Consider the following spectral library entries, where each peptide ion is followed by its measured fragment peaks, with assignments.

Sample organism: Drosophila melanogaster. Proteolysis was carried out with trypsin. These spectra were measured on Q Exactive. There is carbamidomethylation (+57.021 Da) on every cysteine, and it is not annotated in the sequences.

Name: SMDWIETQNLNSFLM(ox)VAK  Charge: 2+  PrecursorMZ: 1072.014
mz[120.080]=57 [immonium F]
mz[129.102]=119 [y_1-H2O]
mz[130.065]=47
mz[130.086]=67 [y_1-NH3]
mz[143.081]=154
mz[147.113]=172 [y_1]
mz[159.092]=738 [immonium W]
mz[191.084]=192 [a_2]
mz[218.149]=332 [y_2]
mz[219.080]=208 [b_2]
mz[243.134]=69 [IE internal]
mz[272.176]=198
mz[274.118]=341 [DW-CO internal]
mz[284.103]=57
mz[302.112]=530 [DW internal]
mz[317.219]=215 [y_3]
mz[334.107]=1000 [b_3]
mz[400.256]=73 [y_4-CH4SO]
mz[402.169]=118
mz[415.196]=107 [DWI internal]
mz[429.210]=45 [WIE internal]
mz[433.155]=65 [MDW internal]
mz[464.253]=287 [y_4]
mz[475.166]=59
mz[484.219]=51
mz[492.192]=570 [a_4]
mz[520.185]=737 [b_4]
mz[577.334]=208 [y_5]
mz[587.266]=70
mz[605.273]=168 [a_5]
mz[615.259]=75 [b_5-H2O]
mz[633.268]=239 [b_5]
mz[708.336]=53
mz[724.408]=64 [y_6]
mz[747.438]=113 [y_7-CH4SO]
mz[762.308]=57 [b_6]
mz[811.435]=233 [y_7]
mz[812.424]=74 [y_14^2]
mz[835.375]=45
mz[861.479]=236 [y_8-CH4SO]
mz[925.479]=472 [y_8]
mz[981.498]=48
mz[1038.562]=272 [y_9]
mz[1039.542]=86
mz[1088.597]=324
mz[1150.981]=48
mz[1152.609]=404 [y_10]
mz[1153.595]=237
mz[1216.646]=83
mz[1264.623]=74
mz[1280.657]=238 [y_11]
mz[1307.568]=51
mz[1317.713]=163 [y_12-CH4SO]
mz[1381.711]=389 [y_12]
mz[1429.706]=69
mz[1446.751]=197 [y_13-CH4SO]
mz[1492.722]=85
mz[1493.750]=66
mz[1494.712]=57
mz[1510.756]=354 [y_13]
mz[1511.732]=247
mz[1512.758]=118
mz[1798.933]=59
mz[2050.002]=65
Estimated probability: 0.99

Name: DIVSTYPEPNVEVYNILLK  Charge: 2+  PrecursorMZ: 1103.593
mz[120.081]=17
mz[129.102]=24 [y_1-H2O]
mz[136.076]=69 [immonium Y]
mz[147.113]=29 [y_1]
mz[187.108]=25 [VS internal]
mz[199.108]=27 [PE-CO internal]
mz[201.123]=151 [a_2]
mz[212.103]=32 [PN internal]
mz[227.103]=56 [PE internal]
mz[229.118]=296 [b_2]
mz[252.135]=69
mz[260.197]=27 [y_2]
mz[270.144]=49
mz[283.166]=13
mz[311.171]=26 [PNV internal]
mz[328.187]=272 [b_3]
mz[334.140]=22
mz[347.160]=36
mz[362.135]=14
mz[373.280]=40 [y_3]
mz[381.176]=19
mz[392.180]=62 [EVY internal]
mz[397.208]=51 [b_4-H2O]
mz[399.188]=15
mz[415.216]=20 [b_4]
mz[433.207]=26
mz[440.212]=19 [EPNV internal]
mz[446.229]=36
mz[449.164]=14
mz[463.253]=13
mz[470.258]=24
mz[475.217]=21
mz[480.246]=238
mz[491.252]=49 [VEVY internal]
mz[498.256]=105 [b_5-H2O]
mz[537.266]=14 [PEPNV internal]
mz[539.281]=26 [PNVEV internal]
mz[544.239]=32
mz[548.236]=16
mz[562.251]=50
mz[566.247]=18
mz[598.284]=22
mz[600.411]=28 [y_5]
mz[633.320]=26
mz[643.307]=76
mz[661.321]=77 [b_6-H2O]
mz[679.330]=19 [b_6]
mz[763.471]=70 [y_6]
mz[765.400]=17
mz[862.534]=40 [y_7]
mz[928.431]=16
mz[929.460]=38
mz[991.583]=68 [y_8]
mz[1042.492]=15
mz[1155.566]=39
mz[1268.640]=16
mz[1301.752]=486 [y_11]
mz[1303.749]=22
mz[1430.772]=14
mz[1510.810]=14 [y_13-NH3]
mz[1527.840]=1000 [y_13]
mz[1530.820]=33
mz[1690.873]=35
mz[1690.910]=154 [y_14]
Estimated probability: 0.90

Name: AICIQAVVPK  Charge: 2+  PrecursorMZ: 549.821
mz[101.071]=63 [immonium Q]
mz[102.055]=56
mz[104.053]=36
mz[105.066]=54
mz[110.071]=62
mz[114.091]=36
mz[116.017]=64
mz[120.081]=150
mz[129.102]=237 [y_1-H2O]
mz[130.086]=83 [y_1-NH3]
mz[133.043]=532 [immonium C(cam)]
mz[136.076]=251
mz[147.113]=204 [y_1]
mz[157.133]=698 [a_2]
mz[159.077]=103
mz[175.119]=196
mz[185.128]=170 [b_2]
mz[187.071]=59
mz[197.127]=39
mz[204.135]=48
mz[209.128]=44
mz[213.159]=44
mz[215.139]=59
mz[220.074]=66
mz[221.128]=318
mz[226.155]=127 [y_2-H2O]
mz[239.096]=59
mz[244.093]=101
mz[244.166]=588 [y_2]
mz[246.127]=225
mz[248.070]=121
mz[249.123]=214
mz[250.086]=148
mz[274.121]=99
mz[288.203]=50
mz[299.170]=66 [QAV internal]
mz[337.117]=44
mz[343.232]=128 [y_3]
mz[345.159]=132 [b_3]
mz[398.241]=69 [QAVV internal]
mz[402.180]=98 [CIQ internal]
mz[407.239]=134
mz[458.262]=44
mz[473.215]=114 [CIQA internal]
mz[478.248]=40
mz[488.215]=56
mz[541.265]=37
mz[572.282]=173
mz[607.290]=94
mz[641.397]=192 [y_6]
mz[647.284]=42
mz[671.343]=39
mz[674.328]=162
mz[703.823]=55
mz[738.323]=174
mz[754.472]=112 [y_7]
mz[768.348]=43
mz[787.409]=198
mz[813.475]=191
mz[823.418]=37
mz[851.400]=72
mz[910.521]=1000
mz[914.501]=127 [y_8]
mz[915.520]=360
Estimated probability: 0.99